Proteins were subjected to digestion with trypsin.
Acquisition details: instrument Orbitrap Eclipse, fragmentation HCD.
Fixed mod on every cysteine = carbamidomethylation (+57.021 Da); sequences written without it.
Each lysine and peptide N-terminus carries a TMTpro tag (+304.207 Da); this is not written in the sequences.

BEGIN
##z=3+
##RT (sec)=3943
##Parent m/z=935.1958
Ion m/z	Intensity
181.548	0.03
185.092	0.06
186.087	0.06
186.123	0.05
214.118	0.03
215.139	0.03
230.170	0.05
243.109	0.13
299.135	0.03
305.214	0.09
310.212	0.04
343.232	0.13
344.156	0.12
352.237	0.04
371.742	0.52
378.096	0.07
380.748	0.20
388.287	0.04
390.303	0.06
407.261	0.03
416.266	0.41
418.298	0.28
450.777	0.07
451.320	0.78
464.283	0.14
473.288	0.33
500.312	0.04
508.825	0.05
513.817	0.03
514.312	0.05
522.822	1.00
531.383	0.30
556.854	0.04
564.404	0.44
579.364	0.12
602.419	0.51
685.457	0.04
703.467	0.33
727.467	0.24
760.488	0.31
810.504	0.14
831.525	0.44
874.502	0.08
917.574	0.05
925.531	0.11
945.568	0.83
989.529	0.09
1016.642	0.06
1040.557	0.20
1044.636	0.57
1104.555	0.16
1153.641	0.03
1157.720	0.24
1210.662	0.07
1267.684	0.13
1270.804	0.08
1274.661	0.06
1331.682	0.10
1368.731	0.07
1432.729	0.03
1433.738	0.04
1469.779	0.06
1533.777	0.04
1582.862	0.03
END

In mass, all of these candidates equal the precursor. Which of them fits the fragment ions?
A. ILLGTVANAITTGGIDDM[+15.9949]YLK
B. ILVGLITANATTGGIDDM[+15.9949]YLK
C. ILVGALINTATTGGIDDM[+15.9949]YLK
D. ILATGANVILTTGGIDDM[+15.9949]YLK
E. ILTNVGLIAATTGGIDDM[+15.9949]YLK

D; ILATGANVILTTGGIDDM[+15.9949]YLK.

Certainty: 99%
Assignments: 186.087 internal AN, 186.123 internal NV-28, 214.118 internal NV, 215.139 internal LT, 243.109 internal GAN, 305.214 intact tag, 344.156 internal TGAN, 378.096 internal DDM[+15.9949], 390.303 a1, 418.298 b1, 451.320 y1, 531.383 b2, 564.404 y2, 602.419 b3, 685.457 b4-18, 703.467 b4, 727.467 y3, 760.488 b5, 810.504 y4-64, 831.525 b6, 874.502 y4, 917.574 a7, 925.531 y5-64, 945.568 b7, 989.529 y5, 1016.642 a8, 1040.557 y6-64, 1044.636 b8, 1104.555 y6, 1153.641 y7-64, 1157.720 b9, 1210.662 y8-64, 1267.684 y9-64, 1270.804 b10, 1274.661 y8, 1331.682 y9, 1368.731 y10-64, 1432.729 y10, 1433.738 y10 M+1, 1469.779 y11-64, 1533.777 y11, 1582.862 y12-64